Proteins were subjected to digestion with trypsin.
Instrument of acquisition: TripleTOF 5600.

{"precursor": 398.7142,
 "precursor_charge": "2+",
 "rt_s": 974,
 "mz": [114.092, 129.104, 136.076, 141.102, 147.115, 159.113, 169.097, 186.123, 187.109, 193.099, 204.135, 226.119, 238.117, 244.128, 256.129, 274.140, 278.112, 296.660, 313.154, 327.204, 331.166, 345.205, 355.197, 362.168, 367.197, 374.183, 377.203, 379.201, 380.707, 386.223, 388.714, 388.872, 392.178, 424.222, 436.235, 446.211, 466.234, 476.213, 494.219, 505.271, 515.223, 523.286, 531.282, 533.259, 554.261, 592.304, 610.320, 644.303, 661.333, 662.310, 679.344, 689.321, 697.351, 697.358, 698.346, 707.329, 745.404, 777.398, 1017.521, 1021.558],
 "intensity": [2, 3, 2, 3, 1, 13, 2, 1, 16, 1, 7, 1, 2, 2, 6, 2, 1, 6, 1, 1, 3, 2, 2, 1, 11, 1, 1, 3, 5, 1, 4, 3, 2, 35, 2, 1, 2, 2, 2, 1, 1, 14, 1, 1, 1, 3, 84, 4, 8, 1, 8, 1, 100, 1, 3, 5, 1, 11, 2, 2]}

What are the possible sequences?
{"VSSVGYGK": "secure, 99%"}

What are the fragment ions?
697.351 is y7 | 610.320 is y6 | 424.222 is y4 | 187.109 is b2 | 523.286 is y5 | 159.113 is a2 | 367.197 is y3 | 679.344 is y7-H2O | 204.135 is y2 | 256.129 is b3-H2O | 296.660 is y6-H2O^2 | 592.304 is y6-H2O | 129.104 is y1-H2O | 355.197 is b4-H2O | 169.097 is b2-H2O | 136.076 is Imm-Y | 244.128 is internal-SVG | 274.140 is b3 | 186.123 is y2-H2O | 147.115 is y1 | 226.119 is internal-SVG-H2O | 278.112 is internal-GYG